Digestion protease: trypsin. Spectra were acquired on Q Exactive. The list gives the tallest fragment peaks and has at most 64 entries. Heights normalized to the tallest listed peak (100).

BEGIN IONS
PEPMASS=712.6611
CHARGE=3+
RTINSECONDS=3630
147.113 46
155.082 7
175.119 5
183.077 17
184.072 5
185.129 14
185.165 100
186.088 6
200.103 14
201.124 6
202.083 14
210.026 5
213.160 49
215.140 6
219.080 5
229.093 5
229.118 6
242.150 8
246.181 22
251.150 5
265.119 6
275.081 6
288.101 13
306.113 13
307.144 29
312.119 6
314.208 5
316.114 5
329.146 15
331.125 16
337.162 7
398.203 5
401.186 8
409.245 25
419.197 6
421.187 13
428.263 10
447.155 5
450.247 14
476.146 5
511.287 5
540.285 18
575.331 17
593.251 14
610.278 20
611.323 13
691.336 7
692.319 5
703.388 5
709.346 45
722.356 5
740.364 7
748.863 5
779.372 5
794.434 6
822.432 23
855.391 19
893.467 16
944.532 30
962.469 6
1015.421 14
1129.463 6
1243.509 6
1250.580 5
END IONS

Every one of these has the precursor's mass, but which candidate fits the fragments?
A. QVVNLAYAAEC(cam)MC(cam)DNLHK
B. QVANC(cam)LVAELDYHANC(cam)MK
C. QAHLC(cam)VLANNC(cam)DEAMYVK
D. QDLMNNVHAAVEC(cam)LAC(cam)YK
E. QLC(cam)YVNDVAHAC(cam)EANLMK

C - QAHLC(cam)VLANNC(cam)DEAMYVK.

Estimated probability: 99%
Identified fragments: 147.113 (y1), 183.077 (b2-NH3), 185.129 (internal-LA), 185.165 (internal-VL-CO), 186.088 (internal-AN), 200.103 (b2), 213.160 (internal-VL), 229.093 (internal-NN), 246.181 (y2), 251.150 (internal-HL), 275.081 (internal-NC(cam)), 316.114 (internal-DEA), 337.162 (b3), 409.245 (y3), 419.197 (y7-H2O++), 447.155 (internal-DEAM), 450.247 (b4), 476.146 (internal-C(cam)DEA), 540.285 (y4), 593.251 (b5-NH3), 610.278 (b5), 611.323 (y5), 691.336 (b6-H2O), 692.319 (b6-NH3), 709.346 (b6), 722.356 (y6-H2O), 740.364 (y6), 794.434 (a7), 822.432 (b7), 855.391 (y7), 893.467 (b8), 1015.421 (y8), 1129.463 (y9), 1243.509 (y10)